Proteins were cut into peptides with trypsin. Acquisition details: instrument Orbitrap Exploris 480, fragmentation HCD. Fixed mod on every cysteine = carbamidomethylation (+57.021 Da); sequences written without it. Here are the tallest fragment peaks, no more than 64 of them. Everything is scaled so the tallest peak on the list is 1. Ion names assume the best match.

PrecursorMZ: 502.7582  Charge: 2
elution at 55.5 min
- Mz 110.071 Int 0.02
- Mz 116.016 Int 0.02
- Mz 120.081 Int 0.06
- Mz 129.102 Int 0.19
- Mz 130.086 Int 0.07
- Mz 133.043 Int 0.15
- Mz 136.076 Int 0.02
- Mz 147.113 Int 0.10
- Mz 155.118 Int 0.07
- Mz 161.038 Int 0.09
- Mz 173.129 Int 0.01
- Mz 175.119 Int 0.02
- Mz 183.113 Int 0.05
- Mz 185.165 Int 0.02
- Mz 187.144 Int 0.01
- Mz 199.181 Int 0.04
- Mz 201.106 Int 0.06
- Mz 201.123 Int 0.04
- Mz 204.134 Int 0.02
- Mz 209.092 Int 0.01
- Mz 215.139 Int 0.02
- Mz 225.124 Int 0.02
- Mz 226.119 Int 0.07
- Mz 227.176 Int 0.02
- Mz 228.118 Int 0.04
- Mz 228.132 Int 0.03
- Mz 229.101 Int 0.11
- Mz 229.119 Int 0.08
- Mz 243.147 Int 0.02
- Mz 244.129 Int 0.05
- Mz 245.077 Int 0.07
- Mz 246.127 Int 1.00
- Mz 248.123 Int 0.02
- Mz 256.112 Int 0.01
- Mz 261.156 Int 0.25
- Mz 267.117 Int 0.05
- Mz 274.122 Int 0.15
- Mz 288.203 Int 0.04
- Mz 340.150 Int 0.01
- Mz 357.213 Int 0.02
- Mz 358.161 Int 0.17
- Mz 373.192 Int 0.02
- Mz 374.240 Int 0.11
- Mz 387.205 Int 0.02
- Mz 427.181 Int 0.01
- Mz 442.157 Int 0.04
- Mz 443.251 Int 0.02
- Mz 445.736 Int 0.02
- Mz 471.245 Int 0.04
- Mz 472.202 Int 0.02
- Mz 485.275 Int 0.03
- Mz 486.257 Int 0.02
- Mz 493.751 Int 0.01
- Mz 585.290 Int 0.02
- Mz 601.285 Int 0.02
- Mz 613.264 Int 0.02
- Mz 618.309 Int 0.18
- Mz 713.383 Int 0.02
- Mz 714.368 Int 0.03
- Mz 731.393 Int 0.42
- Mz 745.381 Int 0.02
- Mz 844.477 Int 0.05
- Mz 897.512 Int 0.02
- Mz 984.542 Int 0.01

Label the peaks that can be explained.
147.113: y1 +K; 261.156: y2 +N; 374.240: y3 +L; 618.309: y5 +DE; 731.393: y6 +L; 844.477: y7 +I; 274.122: b2 +CI; 387.205: b3 +L; 129.102: y1-H2O; 130.086: y1-NH3; 243.147: y2-H2O; 244.129: y2-NH3; 357.213: y3-NH3; 485.275: y4-H2O; 486.257: y4-NH3; 601.285: y5-NH3; 713.383: y6-H2O; 714.368: y6-NH3; 256.112: b2-H2O; 613.264: b5-H2O; 133.043: a1; 246.127: a2; 493.751: prec-H2O^2; 199.181: internal IL-CO; 201.123: internal LD-CO; 227.176: internal IL; 228.132: internal LN; 229.119: internal LD; 245.077: internal DE; 340.150: internal LDE-H2O; 358.161: internal LDE; 471.245: internal ILDE; 472.202: internal DELN

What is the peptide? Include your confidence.
CILDELNK (99%)

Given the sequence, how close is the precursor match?
Error +1.0 ppm vs. calculated m/z 502.7577.

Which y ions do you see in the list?
y1, y2, y3, y5, y6 and y7.